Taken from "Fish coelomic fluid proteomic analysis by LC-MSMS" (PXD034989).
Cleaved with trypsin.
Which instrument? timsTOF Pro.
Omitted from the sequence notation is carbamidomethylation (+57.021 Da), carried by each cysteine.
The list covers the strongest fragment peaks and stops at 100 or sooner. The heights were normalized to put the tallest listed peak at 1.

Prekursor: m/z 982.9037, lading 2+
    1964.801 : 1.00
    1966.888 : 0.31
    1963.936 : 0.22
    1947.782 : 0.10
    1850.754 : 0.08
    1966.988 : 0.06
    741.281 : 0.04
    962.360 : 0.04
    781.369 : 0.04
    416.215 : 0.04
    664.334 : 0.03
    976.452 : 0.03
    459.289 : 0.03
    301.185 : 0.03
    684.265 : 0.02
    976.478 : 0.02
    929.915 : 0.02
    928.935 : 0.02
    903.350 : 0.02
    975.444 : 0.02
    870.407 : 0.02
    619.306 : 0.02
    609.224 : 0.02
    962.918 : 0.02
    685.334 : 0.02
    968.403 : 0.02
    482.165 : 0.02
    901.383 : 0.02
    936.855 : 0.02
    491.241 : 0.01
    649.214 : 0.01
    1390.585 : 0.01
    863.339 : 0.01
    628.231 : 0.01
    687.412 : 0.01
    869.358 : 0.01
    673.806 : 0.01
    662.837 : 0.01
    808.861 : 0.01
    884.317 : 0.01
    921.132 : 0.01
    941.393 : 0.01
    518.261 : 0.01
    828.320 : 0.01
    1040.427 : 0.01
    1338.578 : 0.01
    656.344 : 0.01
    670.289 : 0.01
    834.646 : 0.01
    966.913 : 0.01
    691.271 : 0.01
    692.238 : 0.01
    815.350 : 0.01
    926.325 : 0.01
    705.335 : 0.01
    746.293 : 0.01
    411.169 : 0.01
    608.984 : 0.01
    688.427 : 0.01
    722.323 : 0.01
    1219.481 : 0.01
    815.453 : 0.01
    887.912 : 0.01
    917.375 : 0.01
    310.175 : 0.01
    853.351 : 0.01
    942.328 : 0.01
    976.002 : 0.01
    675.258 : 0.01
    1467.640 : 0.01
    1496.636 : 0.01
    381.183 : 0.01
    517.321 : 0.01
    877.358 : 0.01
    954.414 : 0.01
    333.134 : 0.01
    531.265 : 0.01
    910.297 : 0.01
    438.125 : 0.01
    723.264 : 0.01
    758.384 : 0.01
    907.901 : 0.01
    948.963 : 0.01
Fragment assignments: 301.185 y(3) +PGK, 416.215 y(4) +D, 781.369 y(7) +YTT, 941.393 y(8) +C, 1338.578 y(12), 877.358 y(16)²⁺, 1850.754 y(17) +P, 684.265 b(7), 741.281 b(8) +G, 917.375 y(17)-NH3²⁺, 609.224 b(6)-H2O, 723.264 b(8)-H2O, 1964.801 prec
Match: NPDGDQGGPWCYTTDPGK (90%)
Modifications: only the fixed ones | Calculated mass: 1963.8007 Da | Error: -4.0 ppm | Explained intensity: 45% | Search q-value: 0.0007 | Protein: Plasminogen (LOC113120498, A0A6P6RM09) | Location: 161-178 | Measured neutral mass: 1963.793 Da